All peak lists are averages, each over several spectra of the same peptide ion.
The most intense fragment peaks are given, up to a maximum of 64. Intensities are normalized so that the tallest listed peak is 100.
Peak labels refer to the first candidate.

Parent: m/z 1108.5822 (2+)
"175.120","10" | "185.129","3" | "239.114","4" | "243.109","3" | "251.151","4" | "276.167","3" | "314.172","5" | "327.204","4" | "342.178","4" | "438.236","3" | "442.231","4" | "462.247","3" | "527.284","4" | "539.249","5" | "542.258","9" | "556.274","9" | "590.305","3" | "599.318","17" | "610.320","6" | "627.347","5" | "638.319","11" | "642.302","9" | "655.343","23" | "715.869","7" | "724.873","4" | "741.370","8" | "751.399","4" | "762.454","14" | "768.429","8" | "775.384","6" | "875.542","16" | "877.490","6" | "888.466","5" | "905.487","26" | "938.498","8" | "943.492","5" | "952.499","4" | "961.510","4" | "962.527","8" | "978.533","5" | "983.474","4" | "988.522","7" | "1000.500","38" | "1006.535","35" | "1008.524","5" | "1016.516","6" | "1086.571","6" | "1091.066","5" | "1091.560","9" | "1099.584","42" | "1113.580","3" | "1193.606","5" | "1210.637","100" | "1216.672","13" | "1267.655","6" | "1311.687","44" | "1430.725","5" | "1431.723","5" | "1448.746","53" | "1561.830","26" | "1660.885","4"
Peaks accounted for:
175.12: y1
185.13: b2
239.11: int. HT
243.11: int. QN
251.15: int. IH
276.17: y2
314.17: b3
327.20: int. NVI
342.18: int. QNV
442.23: b4
462.25: y3
539.25: b5-NH3
556.27: b5
590.31: y4
627.35: a6
638.32: b6-NH3
655.34: b6
715.87: y12-H2O++
724.87: y12++
751.40: b7-NH3
768.43: b7
775.38: y6
877.49: a8
888.47: b8-NH3
905.49: b8
943.49: y16-NH3++
978.53: a9
983.47: y8-NH3
988.52: b9-H2O
1000.50: y8
1006.54: b9
1016.52: y17++
1086.57: b10-NH3
1099.58: p-H2O++
1113.58: y9
1193.61: y10-NH3
1210.64: y10
1216.67: b11
1311.69: y11
1430.73: y12-H2O
1431.72: y12-NH3
1448.75: y12
1561.83: y13
1660.89: y14
Suggested sequence: IAEQNVIHTPLPQGQQWTR
Chance of being right: 0.99
PTMs: none
Molecular formula: C98H154N30O29
Monoisotopic mass: 2215.1498 Da

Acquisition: The sample was taken from Escherichia coli. Fragmentation type: HCD.